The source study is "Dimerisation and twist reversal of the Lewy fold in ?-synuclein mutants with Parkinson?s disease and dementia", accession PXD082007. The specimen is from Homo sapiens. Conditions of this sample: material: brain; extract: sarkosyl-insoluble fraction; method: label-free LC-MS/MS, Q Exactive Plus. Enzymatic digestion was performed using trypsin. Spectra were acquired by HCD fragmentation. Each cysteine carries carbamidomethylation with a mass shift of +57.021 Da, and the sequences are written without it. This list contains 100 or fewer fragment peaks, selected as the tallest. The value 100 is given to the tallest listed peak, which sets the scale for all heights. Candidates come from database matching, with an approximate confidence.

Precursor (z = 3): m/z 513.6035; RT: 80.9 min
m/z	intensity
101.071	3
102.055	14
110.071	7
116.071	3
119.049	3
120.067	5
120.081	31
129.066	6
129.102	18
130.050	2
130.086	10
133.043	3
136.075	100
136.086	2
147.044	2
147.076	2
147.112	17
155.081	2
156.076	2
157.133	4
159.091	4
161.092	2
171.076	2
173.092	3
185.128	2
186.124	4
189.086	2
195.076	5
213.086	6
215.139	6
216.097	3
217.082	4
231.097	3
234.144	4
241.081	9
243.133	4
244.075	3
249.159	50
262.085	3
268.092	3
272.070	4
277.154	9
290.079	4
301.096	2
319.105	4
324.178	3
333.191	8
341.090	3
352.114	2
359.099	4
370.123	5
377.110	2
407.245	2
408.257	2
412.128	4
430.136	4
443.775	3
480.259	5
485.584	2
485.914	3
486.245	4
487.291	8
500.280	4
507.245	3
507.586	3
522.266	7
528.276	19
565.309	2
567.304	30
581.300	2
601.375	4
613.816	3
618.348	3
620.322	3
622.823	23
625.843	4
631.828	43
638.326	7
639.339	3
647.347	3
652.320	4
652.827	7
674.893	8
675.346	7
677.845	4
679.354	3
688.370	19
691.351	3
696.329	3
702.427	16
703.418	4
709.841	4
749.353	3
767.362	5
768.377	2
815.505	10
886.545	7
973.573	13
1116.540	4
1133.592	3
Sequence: YLECSALTQRGLK (secure, 99%)
Modifications: only the fixed ones; Formula: C66H111N19O21S; Calculated mass: 1537.7923 Da; Bonds covered: 9 of 12; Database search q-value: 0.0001; Observed mass: 1537.789 Da
Matched peaks: 147.112 y1+ +K, 601.375 y5+, 702.427 y6+ +T, 815.505 y7+ +L, 408.257 y7++, 886.545 y8+ +A, 443.775 y8++, 973.573 y9+ +S, 487.291 y9++, 567.304 y10++ +C, 631.828 y11++ +E, 688.370 y12++ +L, 277.154 b2+ +YL, 129.102 y1-H2O+, 130.086 y1-NH3+, 622.823 y11-H2O++, 249.159 a2+, 157.133 int AL-CO, 185.128 int AL, 215.139 int LT, 243.133 int LE, 262.085 int EC-CO, 272.070 int EC-H2O, 290.079 int EC, 301.096 int CSA-H2O, 319.105 int CSA, 359.099 int ECS-H2O, 377.110 int ECS, 101.071 immonium Q, 102.055 immonium E, 133.043 immonium C(cam), 136.075 immonium Y